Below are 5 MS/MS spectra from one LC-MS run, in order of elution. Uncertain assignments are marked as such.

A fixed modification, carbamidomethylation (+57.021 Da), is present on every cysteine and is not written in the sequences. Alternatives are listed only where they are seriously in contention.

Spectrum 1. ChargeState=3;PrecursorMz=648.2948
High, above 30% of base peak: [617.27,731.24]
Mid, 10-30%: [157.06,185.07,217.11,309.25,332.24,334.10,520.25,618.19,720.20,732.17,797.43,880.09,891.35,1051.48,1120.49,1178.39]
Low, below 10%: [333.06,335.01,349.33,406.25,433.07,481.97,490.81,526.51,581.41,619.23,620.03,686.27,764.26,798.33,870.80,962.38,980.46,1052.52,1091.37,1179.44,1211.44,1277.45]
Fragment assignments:
a2 or y1-H2O: 157.06
b2: 185.07
y5^2+: 309.25
b3: 332.24
y3: 406.25
y8^2+ or b9-H2O^2+: 481.97
b9^2+: 490.81
y4: 520.25
b10^2+: 526.51
y5: 617.27
y5 13C: 618.19
y6: 731.24
y6 13C: 732.17
b7: 764.26
y7: 891.35
y8: 962.38
b9: 980.46
b10: 1051.48
b10 13C: 1052.52
y9: 1091.37
y10: 1178.39
y10 13C: 1179.44
b11: 1211.44
y11: 1277.45
Call: SPFPVHVSEACNPNACR as its M+1 isotope, 0.90

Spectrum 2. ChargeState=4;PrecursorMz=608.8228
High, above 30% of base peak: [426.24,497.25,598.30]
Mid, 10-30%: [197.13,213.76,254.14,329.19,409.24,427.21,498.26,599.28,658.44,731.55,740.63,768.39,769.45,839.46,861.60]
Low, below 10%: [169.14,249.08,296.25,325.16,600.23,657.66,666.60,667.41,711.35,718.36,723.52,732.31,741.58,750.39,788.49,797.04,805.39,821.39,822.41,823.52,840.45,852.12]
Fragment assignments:
y4^2+: 213.76
b2-H2O or y5^2+: 249.08
y3: 329.19
y4-NH3: 409.24
y4: 426.24
y4 13C: 427.21
y5: 497.25
y5 13C: 498.26
y6: 598.30
y6 13C: 599.28
b13-H2O^2+: 658.44
b13^2+: 667.41
y7: 711.35
b7-H2O: 718.36
y8-H2O: 750.39
y8: 768.39
y8 13C: 769.45
b15-H2O^2+: 788.49
y9-H2O: 821.39
y9: 839.46
y9 13C: 840.45
b17^2+: 861.60
Call: Q(deam)HNSGPNSKPVVSFIAGLTAPPGR, 0.30; or QHNSGPN(deam)SKPVVSFIAGLTAPPGR, 0.25; or QHN(deam)SGPNSKPVVSFIAGLTAPPGR, 0.25

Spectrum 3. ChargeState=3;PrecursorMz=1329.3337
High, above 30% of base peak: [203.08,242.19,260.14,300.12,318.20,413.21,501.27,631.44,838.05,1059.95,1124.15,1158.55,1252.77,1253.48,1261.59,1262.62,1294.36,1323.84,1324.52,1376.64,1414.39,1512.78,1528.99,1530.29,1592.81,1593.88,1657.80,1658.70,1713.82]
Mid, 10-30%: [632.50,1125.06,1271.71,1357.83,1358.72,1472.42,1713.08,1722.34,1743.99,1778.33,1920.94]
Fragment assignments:
a2: 203.08
y2-H2O: 242.19
y2: 260.14
b3-H2O: 300.12
b3: 318.20
b4-H2O: 413.21
y4: 501.27
y10^2+: 631.44
y14^2+: 838.05
y18^2+: 1059.95
y19^2+: 1124.15
b10: 1158.55
y32^3+: 1252.77
y10: 1261.59
y10 13C: 1262.62
b11: 1271.71
y22^2+: 1294.36
y23^2+: 1357.83
y11: 1376.64
y24^2+: 1414.39
y25^2+: 1472.42
b13: 1512.78
y26^2+: 1528.99
y28^2+: 1657.80
y29-H2O^2+: 1713.08
y30^2+: 1778.33
Call: MVSLLQEKNDLQLQVQAEQ(deam)DNLADAEERCDQLIK, 0.30; or MVSLLQEKNDLQLQVQAEQDNLADAEERCDQLIK as its M+1 isotope, 0.25; or MVSLLQEKNDLQLQVQAEQDN(deam)LADAEERCDQLIK, 0.20; or MVSLLQEKNDLQLQVQ(deam)AEQDNLADAEERCDQLIK, 0.10

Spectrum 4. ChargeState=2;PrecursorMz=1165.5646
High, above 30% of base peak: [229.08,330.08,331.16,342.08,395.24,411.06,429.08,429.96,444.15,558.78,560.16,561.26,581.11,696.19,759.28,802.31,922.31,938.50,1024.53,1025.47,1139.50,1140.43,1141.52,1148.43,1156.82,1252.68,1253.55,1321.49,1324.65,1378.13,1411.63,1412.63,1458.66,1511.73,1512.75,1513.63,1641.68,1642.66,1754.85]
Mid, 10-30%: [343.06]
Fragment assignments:
b2: 229.08
b3: 342.08
b4: 429.08
y8: 938.50
y9: 1025.47
y10: 1140.43
y10 13C: 1141.52
prec-H2O^2+: 1156.82
y11: 1253.55
y12: 1324.65
y13: 1411.63
y13 13C: 1412.63
y14: 1512.75
y14 13C: 1513.63
y15: 1641.68
y15 13C: 1642.66
y16: 1754.85
Call: NNLSFIETSALDSTN(deam)VEEAFK, 0.75

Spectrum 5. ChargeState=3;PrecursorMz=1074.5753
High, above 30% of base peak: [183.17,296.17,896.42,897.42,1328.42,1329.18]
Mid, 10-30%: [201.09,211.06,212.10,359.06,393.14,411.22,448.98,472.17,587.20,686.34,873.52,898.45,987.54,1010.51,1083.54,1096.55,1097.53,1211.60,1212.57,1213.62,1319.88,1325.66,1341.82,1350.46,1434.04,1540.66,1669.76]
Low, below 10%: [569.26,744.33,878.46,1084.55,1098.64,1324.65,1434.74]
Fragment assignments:
b2-H2O: 183.17
b2: 201.09
b3-H2O: 296.17
b4-H2O: 393.14
b4: 411.22
y8^2+: 448.98
y4: 472.17
y5-H2O: 569.26
y5: 587.20
y6: 686.34
y8-H2O: 878.46
y8: 896.42
y8 13C: 897.42
y19^2+: 1083.54
y10: 1096.55
y11: 1211.60
y12: 1324.65
y14: 1540.66
y15: 1669.76
Call: ISLPLPNFSSLNLRETN(deam)LDSLPLVDTHSK, 0.40; or ISLPLPNFSSLNLR(cit)ETNLDSLPLVDTHSK, 0.20; or ISLPLPNFSSLN(deam)LRETNLDSLPLVDTHSK, 0.10; or ISLPLPN(deam)FSSLNLRETNLDSLPLVDTHSK, 0.05

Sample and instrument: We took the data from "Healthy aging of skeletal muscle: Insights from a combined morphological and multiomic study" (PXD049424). The sample was taken from Homo sapiens. Conditions of this sample: material: skeletal muscle biopsy; clinical group: healthy (no neuromuscular disorder); extract: whole tissue protein lysate, tryptic digest. The digest was prepared with trypsin. Spectra from Orbitrap Fusion Lumos, fragmentation method HCD. Low-resolution MS/MS; allow 0.5 m/z on fragment masses.